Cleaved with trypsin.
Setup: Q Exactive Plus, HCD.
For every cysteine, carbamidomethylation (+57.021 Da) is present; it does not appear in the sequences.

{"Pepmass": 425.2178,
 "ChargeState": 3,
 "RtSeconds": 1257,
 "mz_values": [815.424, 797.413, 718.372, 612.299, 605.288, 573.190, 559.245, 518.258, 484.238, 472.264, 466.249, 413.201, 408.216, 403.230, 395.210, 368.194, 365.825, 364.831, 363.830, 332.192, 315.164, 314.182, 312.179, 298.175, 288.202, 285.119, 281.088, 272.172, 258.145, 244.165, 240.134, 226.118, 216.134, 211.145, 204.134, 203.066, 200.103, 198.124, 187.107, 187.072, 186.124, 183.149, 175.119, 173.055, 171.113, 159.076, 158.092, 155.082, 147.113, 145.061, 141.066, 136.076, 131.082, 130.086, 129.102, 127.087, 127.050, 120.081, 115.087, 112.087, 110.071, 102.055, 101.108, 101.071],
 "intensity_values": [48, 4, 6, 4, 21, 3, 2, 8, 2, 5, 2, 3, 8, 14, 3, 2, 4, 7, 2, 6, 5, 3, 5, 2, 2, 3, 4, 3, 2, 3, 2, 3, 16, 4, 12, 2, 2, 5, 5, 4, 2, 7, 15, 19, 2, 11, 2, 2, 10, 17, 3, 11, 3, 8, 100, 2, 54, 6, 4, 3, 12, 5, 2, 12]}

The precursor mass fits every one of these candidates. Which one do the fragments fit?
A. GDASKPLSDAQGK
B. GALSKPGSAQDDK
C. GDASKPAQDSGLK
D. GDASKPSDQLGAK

A.

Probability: 0.99
Assignments:
mz,ion
101.071,Imm-Q
101.108,Imm-K
129.102,y1-H2O+
130.086,y1-NH3+
145.061,a2+
147.113,y1+
173.055,b2+
186.124,y2-H2O+
187.107,y2-NH3+
204.134,y2+
298.175,internal PLS
314.182,y3-H2O+
315.164,y3-NH3+
332.192,y3+
403.230,y4+
408.216,y8++
413.201,internal PLSD
472.264,y9++
484.238,internal PLSDA
518.258,y5+
605.288,y6+
612.299,internal PLSDAQ
718.372,y7+
797.413,y8-H2O+
815.424,y8+